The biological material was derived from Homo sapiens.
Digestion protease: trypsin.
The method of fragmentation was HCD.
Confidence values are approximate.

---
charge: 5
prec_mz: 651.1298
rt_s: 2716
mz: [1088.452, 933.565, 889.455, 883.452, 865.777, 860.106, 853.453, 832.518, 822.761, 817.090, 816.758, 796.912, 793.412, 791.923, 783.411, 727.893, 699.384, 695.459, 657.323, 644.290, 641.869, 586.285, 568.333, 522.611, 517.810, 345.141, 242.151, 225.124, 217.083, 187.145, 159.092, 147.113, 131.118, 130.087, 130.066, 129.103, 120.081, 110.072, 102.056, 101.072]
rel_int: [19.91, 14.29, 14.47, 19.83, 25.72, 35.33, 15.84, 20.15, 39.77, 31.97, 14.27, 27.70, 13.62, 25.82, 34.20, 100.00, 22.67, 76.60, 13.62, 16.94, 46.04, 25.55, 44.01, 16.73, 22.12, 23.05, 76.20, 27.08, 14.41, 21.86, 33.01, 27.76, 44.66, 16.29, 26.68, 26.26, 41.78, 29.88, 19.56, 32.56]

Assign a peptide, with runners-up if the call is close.
LQTDQAEASRPQWGTQGDFTTTHPRPVVK (prob. 0.99)

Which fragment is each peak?
101.07 -> Q immonium | 102.06 -> E immonium | 110.07 -> H immonium | 120.08 -> F immonium | 129.10 -> y1-H2O | 130.09 -> y1-NH3 | 147.11 -> y1 | 159.09 -> W immonium | 217.08 -> internal TD | 225.12 -> b2-NH3 | 242.15 -> b2 | 345.14 -> internal QTD | 517.81 -> y9++ | 568.33 -> y10++ | 586.29 -> b5 | 641.87 -> y11++ | 657.32 -> b6 | 695.46 -> y6 | 699.38 -> y12++ | 727.89 -> y13++ | 783.41 -> y14-NH3++ | 791.92 -> y14++ | 822.76 -> y22+++ | 832.52 -> y7 | 865.78 -> y23+++ | 889.46 -> y24+++ | 933.57 -> y8

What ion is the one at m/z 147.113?
m/z 147.113 corresponds to y1, i.e. the last residue (K), charge 1+.

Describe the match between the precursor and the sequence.
A theoretical m/z of 651.1297 puts the error at +0.2 ppm.